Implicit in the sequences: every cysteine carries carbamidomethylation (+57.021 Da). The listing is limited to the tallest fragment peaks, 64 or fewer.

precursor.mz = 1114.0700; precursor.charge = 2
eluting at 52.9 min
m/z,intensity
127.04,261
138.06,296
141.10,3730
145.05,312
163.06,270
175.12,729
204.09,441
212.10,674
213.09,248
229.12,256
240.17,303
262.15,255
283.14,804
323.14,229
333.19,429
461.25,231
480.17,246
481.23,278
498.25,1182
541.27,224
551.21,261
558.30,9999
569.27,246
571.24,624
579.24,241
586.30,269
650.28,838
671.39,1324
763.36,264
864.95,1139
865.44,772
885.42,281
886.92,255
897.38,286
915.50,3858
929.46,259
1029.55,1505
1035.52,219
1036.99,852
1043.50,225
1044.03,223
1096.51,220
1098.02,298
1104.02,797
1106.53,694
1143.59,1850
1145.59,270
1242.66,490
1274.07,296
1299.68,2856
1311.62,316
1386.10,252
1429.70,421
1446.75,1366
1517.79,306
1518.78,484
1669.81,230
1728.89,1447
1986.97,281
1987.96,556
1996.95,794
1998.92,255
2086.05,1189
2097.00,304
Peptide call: (+42.01)-VVEEPNAFGVNNPFLPQASR [0.90]
Chemical formula: C100H151N27O31
Mass error: +8.3 ppm
Intensity explained: 65%
Backbone bonds with an ion: 17 of 19
Organism: Homo sapiens
Precursor neutral mass: 2226.125 Da
Marked peaks:
  175.12 y1
  212.10 int. PN
  229.12 int. VE
  262.15 y2
  283.14 int. PNA
  333.19 y3
  461.25 y4
  481.23 b4-18
  541.27 y5-17
  558.30 y5
  586.30 int. PNAFGV
  671.39 y6
  763.36 b7-18
  864.95 y16(2+)
  915.50 y8
  929.46 y17(2+)
  1029.55 y9
  1143.59 y10
  1242.66 y11
  1299.68 y12
  1446.75 y13
  1517.79 y14
  1518.78 y14 isotope
  1669.81 b15
  1728.89 y16
  1986.97 y18
  1987.96 y18 isotope
  2086.05 y19

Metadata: The biological source of the sample is Homo sapiens. The digestion used trypsin. Fragmentation technique: HCD.